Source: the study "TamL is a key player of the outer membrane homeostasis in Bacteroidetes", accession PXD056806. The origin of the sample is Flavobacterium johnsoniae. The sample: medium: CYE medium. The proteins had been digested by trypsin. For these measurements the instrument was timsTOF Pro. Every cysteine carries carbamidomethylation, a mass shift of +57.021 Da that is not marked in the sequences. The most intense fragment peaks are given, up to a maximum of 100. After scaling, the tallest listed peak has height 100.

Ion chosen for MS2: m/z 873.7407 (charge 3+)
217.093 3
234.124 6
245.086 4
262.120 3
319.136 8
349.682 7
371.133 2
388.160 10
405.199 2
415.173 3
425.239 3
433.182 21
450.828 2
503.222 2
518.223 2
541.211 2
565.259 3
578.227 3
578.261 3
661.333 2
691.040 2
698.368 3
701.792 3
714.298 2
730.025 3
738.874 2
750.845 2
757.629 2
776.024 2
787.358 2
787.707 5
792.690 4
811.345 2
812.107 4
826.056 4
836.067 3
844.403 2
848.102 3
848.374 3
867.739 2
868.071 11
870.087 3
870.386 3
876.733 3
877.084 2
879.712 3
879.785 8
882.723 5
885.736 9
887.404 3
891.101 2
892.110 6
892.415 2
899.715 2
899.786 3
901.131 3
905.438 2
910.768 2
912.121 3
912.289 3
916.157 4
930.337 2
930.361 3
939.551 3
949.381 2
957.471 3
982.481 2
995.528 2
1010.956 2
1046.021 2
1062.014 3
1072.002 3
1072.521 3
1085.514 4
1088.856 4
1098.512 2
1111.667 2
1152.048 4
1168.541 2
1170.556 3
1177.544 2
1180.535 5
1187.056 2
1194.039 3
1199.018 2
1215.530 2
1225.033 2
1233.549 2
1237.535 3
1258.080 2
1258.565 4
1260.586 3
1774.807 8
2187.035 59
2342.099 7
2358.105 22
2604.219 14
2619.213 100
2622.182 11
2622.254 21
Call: NFGNPSNIIGTDDMM[Oxidation]LNLHKDEK (doubtful, 35%); NFGNPSNIIGTDDM[Oxidation]MLNLHKDEK (doubtful, 20%)
The peaks do not settle the modification site.
Measured neutral mass: 2618.200 Da
Annotated peaks for the leading candidate: 234.124: a2 | 262.120: b2 | 319.136: b3 | 415.173: b4-H2O | 433.182: b4 | 714.298: b7-NH3 | 844.403: b8 | 867.739: precursor-H2O³⁺ | 868.071: precursor-NH3³⁺ | 957.471: b9 | 1085.514: y19-NH3²⁺ | 1098.512: b11-NH3 | 1170.556: y21-H2O²⁺ | 2187.035: y19 | 2358.105: y21 | 2619.213: precursor